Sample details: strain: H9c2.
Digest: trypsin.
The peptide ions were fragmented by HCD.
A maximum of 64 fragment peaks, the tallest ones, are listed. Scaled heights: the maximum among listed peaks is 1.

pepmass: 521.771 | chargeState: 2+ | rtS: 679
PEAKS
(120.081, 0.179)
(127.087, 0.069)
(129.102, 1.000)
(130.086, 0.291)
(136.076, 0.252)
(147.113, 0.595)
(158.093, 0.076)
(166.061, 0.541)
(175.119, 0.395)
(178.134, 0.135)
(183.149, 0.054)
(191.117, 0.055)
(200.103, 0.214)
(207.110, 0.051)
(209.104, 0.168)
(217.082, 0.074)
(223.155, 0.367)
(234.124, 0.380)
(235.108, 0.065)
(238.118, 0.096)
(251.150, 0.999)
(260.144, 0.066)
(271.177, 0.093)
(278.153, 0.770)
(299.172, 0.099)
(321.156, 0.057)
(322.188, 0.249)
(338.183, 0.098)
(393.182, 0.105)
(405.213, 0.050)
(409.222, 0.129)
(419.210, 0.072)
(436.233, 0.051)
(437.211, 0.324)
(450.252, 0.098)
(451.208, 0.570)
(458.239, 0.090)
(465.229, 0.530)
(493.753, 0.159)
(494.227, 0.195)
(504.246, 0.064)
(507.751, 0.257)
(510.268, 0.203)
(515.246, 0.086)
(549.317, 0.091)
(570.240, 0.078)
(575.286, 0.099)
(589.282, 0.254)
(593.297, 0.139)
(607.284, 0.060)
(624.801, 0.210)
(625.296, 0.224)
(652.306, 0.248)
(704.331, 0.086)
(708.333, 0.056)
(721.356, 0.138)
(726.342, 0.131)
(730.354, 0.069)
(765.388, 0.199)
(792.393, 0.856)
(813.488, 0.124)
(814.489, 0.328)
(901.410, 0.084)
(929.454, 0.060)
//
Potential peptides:
1. LHAQVTDMK [99%]
Mods: none; Formula: C44H75N13O14S; Backbone bonds with an ion: 8 of 8; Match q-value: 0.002; Neutral mass: 1041.527 Da; Specificity: one end was not made by the enzyme; Residues the ladder does not order: none
Identified fragments: y1-H2O at 129.102, y1-NH3 at 130.086, y1 at 147.113, internal AQ at 200.103, internal HA at 209.104, internal TD at 217.082, a2 at 223.155, b2 at 251.150, y2-H2O at 260.144, y2 at 278.153, internal AQV at 299.172, b3 at 322.188, y3 at 393.182, internal HAQV at 436.233, b4 at 450.252, y8²⁺ at 465.229, y4 at 494.227, b5 at 549.317, y5-H2O at 575.286, y5 at 593.297, y6-NH3 at 704.331, y6 at 721.356, b7 at 765.388, y7 at 792.393, y8 at 929.454